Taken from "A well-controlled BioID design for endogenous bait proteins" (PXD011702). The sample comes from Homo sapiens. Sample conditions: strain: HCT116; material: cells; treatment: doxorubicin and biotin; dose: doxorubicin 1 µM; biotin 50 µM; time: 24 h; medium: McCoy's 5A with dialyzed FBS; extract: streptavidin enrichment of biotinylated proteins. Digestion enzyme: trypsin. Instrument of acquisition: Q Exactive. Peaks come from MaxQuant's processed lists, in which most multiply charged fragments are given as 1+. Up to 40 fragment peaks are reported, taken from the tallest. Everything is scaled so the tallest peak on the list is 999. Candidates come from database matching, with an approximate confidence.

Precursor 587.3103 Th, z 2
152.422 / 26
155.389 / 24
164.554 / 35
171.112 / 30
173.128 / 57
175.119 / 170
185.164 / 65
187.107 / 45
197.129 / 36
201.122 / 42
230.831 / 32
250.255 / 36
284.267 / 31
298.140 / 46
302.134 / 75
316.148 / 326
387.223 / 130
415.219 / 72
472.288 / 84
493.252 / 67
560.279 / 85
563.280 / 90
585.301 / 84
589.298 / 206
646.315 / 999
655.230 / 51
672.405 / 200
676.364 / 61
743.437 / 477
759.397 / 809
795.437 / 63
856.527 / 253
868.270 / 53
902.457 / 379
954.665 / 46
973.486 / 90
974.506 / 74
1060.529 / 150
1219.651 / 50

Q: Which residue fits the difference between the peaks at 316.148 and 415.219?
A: The spacing comes out at 99.071. That corresponds to valine (V), residue mass 99.068.

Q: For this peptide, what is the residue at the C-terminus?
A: R (arginine).

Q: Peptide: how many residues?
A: 11 amino acid residues.

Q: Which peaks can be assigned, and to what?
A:
175.119: y1 +R
589.298: y5
646.315: y6 +G
759.397: y7 +L
973.486: y9 +DV
1060.529: y10 +S
201.122: b2 +LS
316.148: b3 +D
415.219: b4 +V
298.140: b3-H2O
173.128: a2
387.223: a4
171.112: int. LG
302.134: int. SDV

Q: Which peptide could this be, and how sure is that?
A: LSDVLGPETSR (confident)

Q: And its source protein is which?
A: LanC-like protein 2 (LANCL2, Q9NS86), residues 428 to 438.

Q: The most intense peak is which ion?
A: m/z 646.315 is labelled y6, which refers to the last 6 residues (GPETSR), charge 1+.

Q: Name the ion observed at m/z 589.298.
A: m/z 589.298 is due to y5, that is, the last 5 residues (PETSR), charge 1+.